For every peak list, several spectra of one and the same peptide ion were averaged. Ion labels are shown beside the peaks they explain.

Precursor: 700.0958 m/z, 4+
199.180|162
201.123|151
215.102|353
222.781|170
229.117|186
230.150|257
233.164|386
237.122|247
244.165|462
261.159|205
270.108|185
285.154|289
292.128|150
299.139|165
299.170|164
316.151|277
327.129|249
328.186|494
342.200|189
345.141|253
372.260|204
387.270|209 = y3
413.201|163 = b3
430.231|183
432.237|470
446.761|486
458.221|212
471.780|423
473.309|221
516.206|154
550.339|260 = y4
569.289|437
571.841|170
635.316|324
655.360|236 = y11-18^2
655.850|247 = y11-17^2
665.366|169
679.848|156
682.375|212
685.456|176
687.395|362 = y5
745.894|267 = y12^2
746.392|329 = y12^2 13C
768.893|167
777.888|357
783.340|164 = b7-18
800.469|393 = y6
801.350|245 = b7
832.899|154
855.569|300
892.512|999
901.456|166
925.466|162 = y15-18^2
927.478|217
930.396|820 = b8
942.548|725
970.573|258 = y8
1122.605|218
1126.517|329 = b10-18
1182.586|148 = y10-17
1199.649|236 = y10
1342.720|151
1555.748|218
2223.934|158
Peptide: C(+39.99)RIDTATELTYYQNDGILHYVIR
ID confidence: 0.90
Not ruled out: none
Mods: cyclised carbamidomethylation on C1
Calculated mass: 2796.3541 Da
Taxon: Escherichia coli
Residues the ladder does not order: C1-I3, D4-T7, L9-Y11, Y12-Q13, N14-D15, G16-I17, V21-R23

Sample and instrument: Organism of origin: Escherichia coli. Fragmentation | HCD.